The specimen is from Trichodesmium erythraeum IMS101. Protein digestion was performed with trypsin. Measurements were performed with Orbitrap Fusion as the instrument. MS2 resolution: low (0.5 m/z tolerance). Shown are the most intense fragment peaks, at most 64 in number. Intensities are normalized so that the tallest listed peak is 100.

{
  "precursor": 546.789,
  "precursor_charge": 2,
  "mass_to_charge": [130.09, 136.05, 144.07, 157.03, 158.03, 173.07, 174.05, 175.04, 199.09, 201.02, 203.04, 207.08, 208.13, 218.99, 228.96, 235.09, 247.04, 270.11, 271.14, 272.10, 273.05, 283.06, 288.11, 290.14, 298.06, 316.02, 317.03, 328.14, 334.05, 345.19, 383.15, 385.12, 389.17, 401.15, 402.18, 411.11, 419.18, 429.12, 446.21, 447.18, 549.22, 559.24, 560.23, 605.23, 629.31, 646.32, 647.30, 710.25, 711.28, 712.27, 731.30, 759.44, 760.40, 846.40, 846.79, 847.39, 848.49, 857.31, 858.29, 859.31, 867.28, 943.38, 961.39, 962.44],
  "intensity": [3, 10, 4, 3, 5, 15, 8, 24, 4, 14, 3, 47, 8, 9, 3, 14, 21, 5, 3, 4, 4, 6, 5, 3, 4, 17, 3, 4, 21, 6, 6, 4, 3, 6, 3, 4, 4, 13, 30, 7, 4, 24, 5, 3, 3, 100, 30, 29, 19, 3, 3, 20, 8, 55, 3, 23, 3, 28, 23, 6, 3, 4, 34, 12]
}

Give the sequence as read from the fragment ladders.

A neutral mass of 1091.563 Da follows from the precursor at m/z 546.789 with charge 2+.

From a start of water plus a proton (19.018), the y ions read from the C-terminal end:
y1 175.04: +156.02 = R
y2 288.11: +113.07 = L/I
y3 345.19: +57.08 = G
y4 446.21: +101.02 = T
y5 559.24: +113.03 = L/I
y6 646.32: +87.08 = S
y7 759.44: +113.12 = L/I
y8 846.40: +86.96 = S
y9 961.39: +114.99 = D
From the end of the y ladder to the whole peptide (MH+): 131.18 = M

The b series goes from the N-terminus, and its starting value is a proton (1.007):
b2 247.04: +246.03 = a gap (could be D + M, or F + V, or M(+15.99) + V, in either order)
b3 334.05: +87.01 = S
b(n) 647.30: +313.25 = a gap (residues unknown)

Matched to MDSISITGIR, 1091.564 Da calc. These steps cannot tell L from I.

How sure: almost certain, 99%
Peak identities: 157.03 (y1-H2O+); 158.03 (y1-NH3+); 175.04 (y1+); 218.99 (a2+); 228.96 (b2-H2O+); 247.04 (b2+); 270.11 (y2-H2O+); 288.11 (y2+); 316.02 (b3-H2O+); 328.14 (y3-NH3+); 334.05 (b3+); 345.19 (y3+); 419.18 (a4+); 429.12 (b4-H2O+); 446.21 (y4+); 559.24 (y5+); 560.23 (y5+ iso1); 646.32 (y6+); 647.30 (b6+); 759.44 (y7+); 760.40 (y7+ iso1); 846.40 (y8+); 943.38 (y9-H2O+); 961.39 (y9+); 962.44 (y9+ iso1)